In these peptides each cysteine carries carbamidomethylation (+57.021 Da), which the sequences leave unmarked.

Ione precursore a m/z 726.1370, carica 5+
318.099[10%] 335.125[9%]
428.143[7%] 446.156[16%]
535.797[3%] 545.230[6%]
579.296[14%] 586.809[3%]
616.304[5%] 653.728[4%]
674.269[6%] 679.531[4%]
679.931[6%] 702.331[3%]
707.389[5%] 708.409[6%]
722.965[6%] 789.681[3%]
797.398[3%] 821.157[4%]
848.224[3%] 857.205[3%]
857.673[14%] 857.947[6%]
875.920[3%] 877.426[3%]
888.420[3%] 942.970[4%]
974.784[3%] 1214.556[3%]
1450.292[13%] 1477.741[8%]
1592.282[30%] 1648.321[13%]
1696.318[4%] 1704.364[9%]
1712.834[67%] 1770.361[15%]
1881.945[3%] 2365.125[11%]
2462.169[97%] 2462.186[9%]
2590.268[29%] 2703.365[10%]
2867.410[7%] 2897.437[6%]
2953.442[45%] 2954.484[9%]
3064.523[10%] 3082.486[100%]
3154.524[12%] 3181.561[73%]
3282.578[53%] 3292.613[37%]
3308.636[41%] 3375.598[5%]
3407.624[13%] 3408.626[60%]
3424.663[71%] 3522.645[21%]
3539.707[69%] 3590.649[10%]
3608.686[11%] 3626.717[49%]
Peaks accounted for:
579.296	y5
707.389	y6
2365.125	y20
2462.169	y21
2590.268	y22
2703.365	y23
2953.442	y25
3082.486	y26
3181.561	y27
3424.663	y29
1712.834	y29^2+
3539.707	y30
1770.361	y30^2+
318.099	b3
446.156	b4
545.230	b5
674.269	b6
3064.523	y26-H2O
3292.613	y28-NH3
3407.624	y29-NH3
3522.645	y30-NH3
428.143	b4-H2O
3626.717	prec
Ranking:
* SDDQVESYIKPSYGRSEEQEEGSYRKPSYGR | good, 90%
Formula: C154H232N44O58; Mass error: -2.0 ppm; Matched intensity: 66%; From protein: Uncharacterized protein At5g39570 (At5g39570, Q9FKA5); Protein positions: 276-306; Organism: Arabidopsis thaliana

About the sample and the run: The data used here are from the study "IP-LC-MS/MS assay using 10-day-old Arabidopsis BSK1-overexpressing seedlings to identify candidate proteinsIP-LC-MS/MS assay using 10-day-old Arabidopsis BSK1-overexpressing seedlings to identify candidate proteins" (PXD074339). The material is from Arabidopsis thaliana. The sample: material: seedlings; time: 10 days; extract: anti-GFP immunoprecipitation. Cleavage enzyme: trypsin. MS instrument: timsTOF Pro | fragmentation: CID.